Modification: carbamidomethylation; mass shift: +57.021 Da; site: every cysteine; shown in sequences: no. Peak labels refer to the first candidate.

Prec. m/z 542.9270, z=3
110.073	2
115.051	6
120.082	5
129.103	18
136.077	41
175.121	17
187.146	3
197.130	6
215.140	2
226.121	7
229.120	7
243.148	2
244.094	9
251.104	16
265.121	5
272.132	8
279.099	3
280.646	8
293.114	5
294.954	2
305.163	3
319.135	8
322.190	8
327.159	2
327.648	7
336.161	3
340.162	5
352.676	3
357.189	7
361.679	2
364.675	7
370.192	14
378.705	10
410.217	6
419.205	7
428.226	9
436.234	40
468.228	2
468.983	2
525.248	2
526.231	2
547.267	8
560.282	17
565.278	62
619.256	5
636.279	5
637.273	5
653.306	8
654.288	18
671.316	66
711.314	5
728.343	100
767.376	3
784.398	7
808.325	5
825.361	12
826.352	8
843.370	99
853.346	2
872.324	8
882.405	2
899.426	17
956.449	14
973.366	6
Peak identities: y1 +R 175.121; y2 +F 322.190; y3 +N 436.234; y4 +E 565.278; y5 +Y 728.343; y5^2 364.675; y6 +D 843.370; y7 +L 956.449; b2 +GG 115.051; b4 +NK 357.189; b5 +A 428.226; b6^2 +D 272.132; b7 +Q 671.316; b7^2 336.161; b8 +L 784.398; b9 +D 899.426; y2-17 305.163; y3-17 419.205; y4-18 547.267; y5-17 711.314; y6-18 825.361; b4-17 340.162; b5-18 410.217; b6-18 525.248; b6-17 526.231; b7-18 653.306; b7-17 654.288; b7-18^2 327.159; b7-17^2 327.648; b8-17 767.376; b9-17 882.405; LD internal 229.120; NK internal 243.148; DQ internal 244.094; DY-28 internal 251.104; YE-28 internal 265.121; DY internal 279.099; YE internal 293.114; Imm-F 120.082; Imm-Y 136.077
Peptide matches:
  GGNKADQLDYENFR (prob. 99%)
Modifications: none
Chemical formula: C69H103N21O25
Precursor mass error: +9.7 ppm
Intensity explained: 81%
Protein match: THO complex subunit 2 (THOC2, Q8NI27)

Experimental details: Sample from Homo sapiens. Acquired with HCD fragmentation.